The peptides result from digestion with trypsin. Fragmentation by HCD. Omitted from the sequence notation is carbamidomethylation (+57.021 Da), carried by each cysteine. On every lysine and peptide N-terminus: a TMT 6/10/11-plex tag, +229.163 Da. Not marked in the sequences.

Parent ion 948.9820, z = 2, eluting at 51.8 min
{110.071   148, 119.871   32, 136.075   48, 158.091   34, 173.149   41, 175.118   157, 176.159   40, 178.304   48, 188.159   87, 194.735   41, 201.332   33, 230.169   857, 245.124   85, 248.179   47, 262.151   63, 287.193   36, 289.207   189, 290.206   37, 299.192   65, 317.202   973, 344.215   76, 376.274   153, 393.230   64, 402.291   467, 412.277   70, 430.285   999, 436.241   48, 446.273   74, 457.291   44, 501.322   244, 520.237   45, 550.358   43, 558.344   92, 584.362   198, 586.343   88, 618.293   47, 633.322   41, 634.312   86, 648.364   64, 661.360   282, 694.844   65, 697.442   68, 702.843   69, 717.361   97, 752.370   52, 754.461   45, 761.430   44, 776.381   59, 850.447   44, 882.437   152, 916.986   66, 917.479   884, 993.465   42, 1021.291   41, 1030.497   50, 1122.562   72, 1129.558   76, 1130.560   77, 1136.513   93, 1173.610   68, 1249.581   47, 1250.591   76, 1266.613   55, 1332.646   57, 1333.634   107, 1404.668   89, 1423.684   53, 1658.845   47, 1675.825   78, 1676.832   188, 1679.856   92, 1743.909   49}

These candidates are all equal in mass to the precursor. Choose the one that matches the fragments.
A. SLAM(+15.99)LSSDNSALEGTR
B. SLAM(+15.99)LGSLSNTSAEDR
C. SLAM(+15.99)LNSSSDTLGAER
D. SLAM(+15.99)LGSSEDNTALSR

Result: D, SLAM(+15.99)LGSSEDNTALSR. Match counts for b and y ions: 8 for A, 8 for B, 8 for C and 12 for D.

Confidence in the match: secure, 99%
Peak labels: 158.091 -> y1-NH3+, 175.118 -> y1+, 230.169 -> intact tag, 245.124 -> y2-NH3+, 262.151 -> y2+, 289.207 -> a1+, 317.202 -> b1+, 402.291 -> a2+, 412.277 -> b2-H2O+, 430.285 -> b2+, 446.273 -> y4+, 501.322 -> b3+, 584.362 -> b4-CH4SO+, 648.364 -> b4+, 661.360 -> y6+, 697.442 -> b5-CH4SO+, 754.461 -> b6-CH4SO+, 761.430 -> b5+, 776.381 -> y7+, 1136.513 -> y11+, 1249.581 -> y12+, 1332.646 -> b11-H2O+, 1658.845 -> b15-CH4SO+